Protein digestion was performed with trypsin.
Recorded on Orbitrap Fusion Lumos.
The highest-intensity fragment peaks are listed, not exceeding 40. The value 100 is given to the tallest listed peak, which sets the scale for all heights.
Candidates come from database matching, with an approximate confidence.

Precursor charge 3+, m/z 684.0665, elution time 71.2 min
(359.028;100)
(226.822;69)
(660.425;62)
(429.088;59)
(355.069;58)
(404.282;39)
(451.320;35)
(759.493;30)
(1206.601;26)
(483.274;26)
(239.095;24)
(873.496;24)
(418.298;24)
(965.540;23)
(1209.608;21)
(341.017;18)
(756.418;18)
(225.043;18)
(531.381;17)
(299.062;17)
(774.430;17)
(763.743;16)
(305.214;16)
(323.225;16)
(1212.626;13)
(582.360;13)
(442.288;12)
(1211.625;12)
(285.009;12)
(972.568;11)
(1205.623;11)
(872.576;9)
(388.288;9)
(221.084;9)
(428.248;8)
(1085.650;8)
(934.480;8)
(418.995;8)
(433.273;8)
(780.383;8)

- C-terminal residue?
  Lysine (K)

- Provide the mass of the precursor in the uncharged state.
  From (m/z − 1.00728) × 3 we get 2049.178 Da.

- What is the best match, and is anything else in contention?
  1. (+304.21)-VPAN(+0.98)SVVIPGTQMK(+304.21) (fairly confident)

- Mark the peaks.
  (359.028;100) [?]
(226.822;69) [?]
(660.425;62) [?]
(429.088;59) [?]
(355.069;58) [?]
(404.282;39) [b_1]
(451.320;35) [y_1]
(759.493;30) [?]
(1206.601;26) [?]
(483.274;26) [y_6^2]
(239.095;24) [?]
(873.496;24) [b_6]
(418.298;24) [?]
(965.540;23) [y_6]
(1209.608;21) [?]
(341.017;18) [?]
(756.418;18) [b_5-H2O]
(225.043;18) [?]
(531.381;17) [?]
(299.062;17) [?]
(774.430;17) [b_5]
(763.743;16) [?]
(305.214;16) [intact tag]
(323.225;16) [?]
(1212.626;13) [?]
(582.360;13) [y_2]
(442.288;12) [?]
(1211.625;12) [?]
(285.009;12) [?]
(972.568;11) [b_7]
(1205.623;11) [?]
(872.576;9) [?]
(388.288;9) [?]
(221.084;9) [?]
(428.248;8) [?]
(1085.650;8) [b_8]
(934.480;8) [?]
(418.995;8) [?]
(433.273;8) [?]
(780.383;8) [?]

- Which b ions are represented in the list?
  b1, b5, b6, b7 and b8.

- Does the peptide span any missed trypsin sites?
  It has none.